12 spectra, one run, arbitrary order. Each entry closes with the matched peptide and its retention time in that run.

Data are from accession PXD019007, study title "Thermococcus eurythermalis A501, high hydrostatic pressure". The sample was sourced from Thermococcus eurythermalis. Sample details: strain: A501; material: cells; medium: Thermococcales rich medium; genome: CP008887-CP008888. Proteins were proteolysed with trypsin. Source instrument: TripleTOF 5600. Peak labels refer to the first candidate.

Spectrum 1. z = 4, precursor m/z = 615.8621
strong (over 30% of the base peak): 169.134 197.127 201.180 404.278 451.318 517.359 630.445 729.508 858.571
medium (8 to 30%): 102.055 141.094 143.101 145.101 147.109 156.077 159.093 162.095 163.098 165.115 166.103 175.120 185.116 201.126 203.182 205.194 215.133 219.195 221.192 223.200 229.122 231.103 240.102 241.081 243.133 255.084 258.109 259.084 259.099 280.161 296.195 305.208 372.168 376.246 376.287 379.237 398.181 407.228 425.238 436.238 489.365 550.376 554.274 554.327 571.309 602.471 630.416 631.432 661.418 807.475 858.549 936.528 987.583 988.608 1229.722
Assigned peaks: y1 +K[iTRAQ8plex] 451.318; y2 +V 550.376; y4 +EQ 807.475; y5 +E 936.528; b1 +[iTRAQ8plex]-V 404.278; b2 +L 517.359; b3 +I 630.445; b4 +V 729.508; b5 +E 858.571; b6 +E 987.583; b8 +LE 1229.722; y3-NH3 661.418; a1 376.287; a2 489.365; int PVV 296.195; int EPVV 425.238; int PVVEE 554.274; immonium E 102.055; cleaved tag 305.208
Leading candidate: [iTRAQ8plex]-VLIVEELEPVVEEQVK[iTRAQ8plex], probability 0.99
Retention time: 46.1 min

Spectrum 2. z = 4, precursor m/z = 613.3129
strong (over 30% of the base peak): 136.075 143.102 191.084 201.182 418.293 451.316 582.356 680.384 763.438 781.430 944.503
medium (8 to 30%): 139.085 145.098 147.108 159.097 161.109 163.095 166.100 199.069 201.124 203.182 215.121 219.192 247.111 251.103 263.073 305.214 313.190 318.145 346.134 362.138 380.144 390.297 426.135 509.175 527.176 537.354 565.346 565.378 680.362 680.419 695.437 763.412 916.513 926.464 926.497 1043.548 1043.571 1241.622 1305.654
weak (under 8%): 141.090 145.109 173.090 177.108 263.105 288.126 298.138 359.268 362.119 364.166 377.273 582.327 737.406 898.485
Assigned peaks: y1 +K[iTRAQ8plex] 451.316; y2 +M 582.356; y3 +I 695.437; b1 +[iTRAQ8plex]-L 418.293; b3 +FD 680.384; b4 +T 781.430; b5 +Y 944.503; b6 +V 1043.571; b8 +M[Oxidation]D 1305.654; b4-H2O 763.438; b5-H2O 926.497; b8-CH4SO 1241.622; a1 390.297; int VM[Oxidation]D 362.138; int DTY 380.144; int M[Oxidation]DYT 527.176; immonium Y 136.075; cleaved tag 305.214
Leading candidate: [iTRAQ8plex]-LFDTYVM[Oxidation]DYTADIMK[iTRAQ8plex], probability 0.99
Retention time: 45.2 min

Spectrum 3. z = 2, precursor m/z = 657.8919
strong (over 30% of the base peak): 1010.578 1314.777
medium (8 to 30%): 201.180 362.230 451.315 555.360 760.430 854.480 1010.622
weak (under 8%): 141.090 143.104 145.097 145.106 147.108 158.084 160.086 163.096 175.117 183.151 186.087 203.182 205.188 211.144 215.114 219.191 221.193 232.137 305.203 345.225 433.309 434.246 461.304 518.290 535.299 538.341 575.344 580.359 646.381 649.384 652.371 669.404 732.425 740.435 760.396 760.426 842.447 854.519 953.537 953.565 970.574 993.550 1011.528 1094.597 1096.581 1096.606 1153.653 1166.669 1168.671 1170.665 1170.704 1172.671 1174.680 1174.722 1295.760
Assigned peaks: y1 +R 175.117; y2 +G 232.137; y3 +L 345.225; y5 +PL 555.360; y6 +N 669.404; y7 +A 740.435; y8 +N 854.480; y9 +V 953.565; b1 +[iTRAQ8plex]-G 362.230; b2 +V 461.304; b3 +N 575.344; b4 +A 646.381; b5 +N 760.426; b7 +PL 970.574; y2-NH3 215.114; y5-NH3 538.341; y6-NH3 652.371; b7-NH3 953.537; a2 433.309; a5 732.425; precursor-NH3 2+ 649.384; precursor 1314.777
Leading candidate: [iTRAQ8plex]-GVNANPLLGR, probability 0.99
Retention time: 19.2 min

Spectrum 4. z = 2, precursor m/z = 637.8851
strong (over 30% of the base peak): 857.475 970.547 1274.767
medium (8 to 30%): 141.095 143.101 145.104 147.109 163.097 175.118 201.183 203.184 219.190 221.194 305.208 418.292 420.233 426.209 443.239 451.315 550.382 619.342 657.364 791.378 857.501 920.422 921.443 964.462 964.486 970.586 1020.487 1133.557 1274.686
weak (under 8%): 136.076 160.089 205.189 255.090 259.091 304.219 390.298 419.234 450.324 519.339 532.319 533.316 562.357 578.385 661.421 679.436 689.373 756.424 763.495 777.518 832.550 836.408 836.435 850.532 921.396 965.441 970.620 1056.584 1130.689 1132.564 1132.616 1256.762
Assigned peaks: y1 +R 175.118; y4 +PGN 443.239; y6 +LT 657.364; y7 +V 756.424; y8 +T 857.475; b1 +[iTRAQ8plex]-I 418.292; b2 +T 519.339; b5 +VLT 832.550; y4-NH3 426.209; y8-H2O 2+ 420.233; a1 390.298; precursor 1274.767; cleaved tag 305.208
Leading candidate: [iTRAQ8plex]-ITVLTPGNR, probability 0.99
Retention time: 21.8 min

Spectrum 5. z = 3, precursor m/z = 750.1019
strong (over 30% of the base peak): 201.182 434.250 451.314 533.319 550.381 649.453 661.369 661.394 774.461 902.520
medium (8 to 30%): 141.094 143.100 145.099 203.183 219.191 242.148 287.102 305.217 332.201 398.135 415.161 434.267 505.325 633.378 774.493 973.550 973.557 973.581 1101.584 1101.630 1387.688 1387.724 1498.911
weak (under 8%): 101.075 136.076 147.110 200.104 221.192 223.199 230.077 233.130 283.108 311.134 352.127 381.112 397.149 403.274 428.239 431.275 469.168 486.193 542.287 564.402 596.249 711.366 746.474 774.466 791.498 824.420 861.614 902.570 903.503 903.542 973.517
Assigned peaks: y1 +K[iTRAQ8plex] 451.314; y2 +V 550.381; y3 +V 649.453; y5 +IV 861.614; b1 +[iTRAQ8plex]-E 434.250; b2 +V 533.319; b3 +Q 661.394; b4 +I 774.466; b5 +Q 902.520; b6 +A 973.557; b7 +Q 1101.630; b10 +GND 1387.724; a2 505.325; a3 633.378; int QA 200.104; int ND 230.077; int QI 242.148
Leading candidate: [iTRAQ8plex]-EVQIQAQGNDIVVVK[iTRAQ8plex], probability 0.99
Retention time: 26.0 min

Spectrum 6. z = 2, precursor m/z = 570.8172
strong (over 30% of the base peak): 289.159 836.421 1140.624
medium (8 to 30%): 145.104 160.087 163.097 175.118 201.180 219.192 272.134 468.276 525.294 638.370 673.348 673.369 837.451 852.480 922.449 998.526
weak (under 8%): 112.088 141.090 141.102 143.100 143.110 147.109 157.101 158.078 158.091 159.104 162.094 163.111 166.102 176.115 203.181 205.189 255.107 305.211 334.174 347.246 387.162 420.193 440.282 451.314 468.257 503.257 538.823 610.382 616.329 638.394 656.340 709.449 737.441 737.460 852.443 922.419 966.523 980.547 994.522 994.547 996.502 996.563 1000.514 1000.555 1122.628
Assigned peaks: y1 +R 175.118; y2 +N 289.159; y4 +VD 503.257; y5 +L 616.329; y6 +G 673.369; b1 +[iTRAQ8plex]-Y 468.276; b2 +G 525.294; b3 +L 638.370; b4 +V 737.441; b5 +D 852.480; b6 +N 966.523; y1-NH3 158.091; y2-NH3 272.134; y3-NH3 387.162; y6-NH3 656.340; a1 440.282; a3 610.382; a4 709.449; precursor 1140.624; immonium R-NH3 112.088; cleaved tag 305.211
Leading candidate: [iTRAQ8plex]-YGLVDNR, probability 0.99
Retention time: 16.4 min

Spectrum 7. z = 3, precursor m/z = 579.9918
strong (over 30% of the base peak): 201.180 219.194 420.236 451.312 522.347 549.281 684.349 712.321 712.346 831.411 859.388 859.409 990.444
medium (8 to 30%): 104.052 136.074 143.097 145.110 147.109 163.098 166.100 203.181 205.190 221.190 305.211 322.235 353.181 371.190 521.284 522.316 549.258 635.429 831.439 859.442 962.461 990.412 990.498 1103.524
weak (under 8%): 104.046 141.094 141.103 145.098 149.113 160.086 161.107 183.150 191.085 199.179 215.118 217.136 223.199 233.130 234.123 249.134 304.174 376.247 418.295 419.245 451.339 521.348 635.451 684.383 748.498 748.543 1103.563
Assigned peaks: y1 +K[iTRAQ8plex] 451.312; y2 +A 522.347; y3 +I 635.429; b1 +[iTRAQ8plex]-D 420.236; b2 +E 549.281; b3 +Y 712.346; b4 +F 859.409; b5 +M 990.444; b6 +L 1103.524; a2 521.284; a3 684.349; a4 831.411; immonium M 104.052; immonium Y 136.074; cleaved tag 305.211
Leading candidate: [iTRAQ8plex]-DEYFMLIAK[iTRAQ8plex], probability 0.99
Retention time: 36.1 min

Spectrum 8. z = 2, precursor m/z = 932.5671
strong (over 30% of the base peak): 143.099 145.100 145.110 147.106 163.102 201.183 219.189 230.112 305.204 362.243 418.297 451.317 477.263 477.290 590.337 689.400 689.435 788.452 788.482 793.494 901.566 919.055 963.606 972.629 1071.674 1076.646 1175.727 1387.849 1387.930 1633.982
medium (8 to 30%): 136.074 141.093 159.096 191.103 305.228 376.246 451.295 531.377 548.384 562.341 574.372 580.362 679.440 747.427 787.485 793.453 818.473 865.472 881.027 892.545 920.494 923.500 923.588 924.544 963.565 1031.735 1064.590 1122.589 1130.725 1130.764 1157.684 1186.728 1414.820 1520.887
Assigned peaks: y1 +K[iTRAQ8plex] 451.317; y2 +E 580.362; y3 +V 679.440; y5 +VN 892.545; y6 +A 963.565; y7 +L 1076.646; y8 +V 1175.727; b2 +[iTRAQ8plex]-GD 477.263; b3 +L 590.337; b4 +V 689.400; b5 +V 788.482; b6 +L 901.566; b8 +AV 1071.674; a3 562.341
Leading candidate: [iTRAQ8plex]-GDLVVLAVNVEK[iTRAQ8plex], probability 0.99
Retention time: 34.6 min

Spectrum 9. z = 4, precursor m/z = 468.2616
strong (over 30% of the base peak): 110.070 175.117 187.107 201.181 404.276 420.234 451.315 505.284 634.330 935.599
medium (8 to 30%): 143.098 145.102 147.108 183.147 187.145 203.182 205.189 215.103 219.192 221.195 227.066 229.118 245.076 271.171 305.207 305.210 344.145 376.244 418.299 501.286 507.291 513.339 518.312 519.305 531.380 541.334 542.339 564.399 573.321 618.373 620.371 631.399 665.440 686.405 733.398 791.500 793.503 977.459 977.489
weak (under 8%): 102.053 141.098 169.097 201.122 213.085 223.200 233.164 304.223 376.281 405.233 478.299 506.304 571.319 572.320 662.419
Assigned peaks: y1 +K[iTRAQ8plex] 451.315; y2 +L 564.399; y3 +T 665.440; b1 +[iTRAQ8plex]-D 420.234; b2 +V 519.305; b3 +D 634.330; b4 +V 733.398; b6 +ED 977.459; int DVE 344.145; immonium E 102.053; cleaved tag 305.210
Leading candidate: [iTRAQ8plex]-DVDVEDVETLK[iTRAQ8plex], probability 0.99
Retention time: 25.3 min

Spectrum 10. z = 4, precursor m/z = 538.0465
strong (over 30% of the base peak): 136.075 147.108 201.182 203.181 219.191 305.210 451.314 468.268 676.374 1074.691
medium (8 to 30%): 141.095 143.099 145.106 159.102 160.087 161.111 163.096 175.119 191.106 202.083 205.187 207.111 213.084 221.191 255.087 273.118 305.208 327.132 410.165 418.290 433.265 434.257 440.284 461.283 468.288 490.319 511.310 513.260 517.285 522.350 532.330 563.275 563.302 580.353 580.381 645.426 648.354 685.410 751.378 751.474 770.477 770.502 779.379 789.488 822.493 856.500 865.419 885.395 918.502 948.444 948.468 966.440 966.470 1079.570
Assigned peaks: y1 +K[iTRAQ8plex] 451.314; y3 +FS 685.410; b1 +[iTRAQ8plex]-Y 468.268; b4 +APD 751.378; b5 +N 865.419; b6 +T 966.470; b7 +I 1079.570; b6-H2O 948.468; a1 440.284; a2 511.310; int ANS 273.118; immonium Y 136.075; cleaved tag 305.208
Leading candidate: [iTRAQ8plex]-YAPDNTILANSFSK[iTRAQ8plex], probability 0.99
Retention time: 28.6 min

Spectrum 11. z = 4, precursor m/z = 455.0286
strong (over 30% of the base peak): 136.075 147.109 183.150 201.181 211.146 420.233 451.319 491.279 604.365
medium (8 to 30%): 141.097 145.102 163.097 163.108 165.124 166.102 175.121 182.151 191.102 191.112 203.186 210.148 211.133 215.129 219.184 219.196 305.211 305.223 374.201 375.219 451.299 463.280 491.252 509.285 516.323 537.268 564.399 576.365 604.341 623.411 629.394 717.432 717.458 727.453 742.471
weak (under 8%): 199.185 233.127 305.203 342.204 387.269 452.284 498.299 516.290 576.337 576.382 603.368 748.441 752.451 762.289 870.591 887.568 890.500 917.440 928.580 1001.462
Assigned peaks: y1 +K[iTRAQ8plex] 451.319; y2 +L 564.399; y3 +Y 727.453; b1 +[iTRAQ8plex]-D 420.233; b2 +A 491.279; b3 +L 604.365; b4 +I 717.432; a2 463.280; a3 576.365; int PLYY 537.268; immonium Y 136.075; cleaved tag 305.211
Leading candidate: [iTRAQ8plex]-DALIPLYYLK[iTRAQ8plex], probability 0.99
Retention time: 41.7 min

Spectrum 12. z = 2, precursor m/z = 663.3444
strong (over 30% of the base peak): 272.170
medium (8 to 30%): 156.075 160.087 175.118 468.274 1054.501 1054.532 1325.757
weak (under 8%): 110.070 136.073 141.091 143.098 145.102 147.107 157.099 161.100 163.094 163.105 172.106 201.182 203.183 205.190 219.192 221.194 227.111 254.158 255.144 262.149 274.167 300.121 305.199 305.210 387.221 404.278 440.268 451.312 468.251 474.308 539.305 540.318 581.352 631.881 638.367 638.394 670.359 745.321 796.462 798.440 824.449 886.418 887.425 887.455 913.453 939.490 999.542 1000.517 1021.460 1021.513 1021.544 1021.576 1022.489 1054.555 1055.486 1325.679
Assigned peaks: y1 +R 175.118; y2 +P 272.170; y6 745.321; b1 +[iTRAQ8plex]-Y 468.274; b2 +L 581.352; b3 +G 638.394; b4 +W 824.449; b5 +D 939.490; b6 +D 1054.501; y2-H2O 254.158; y2-NH3 255.144; a4 796.462; precursor 1325.679; immonium Y 136.073; cleaved tag 305.210
Leading candidate: [iTRAQ8plex]-YLGWDDPR, probability 0.90
Retention time: 25.0 min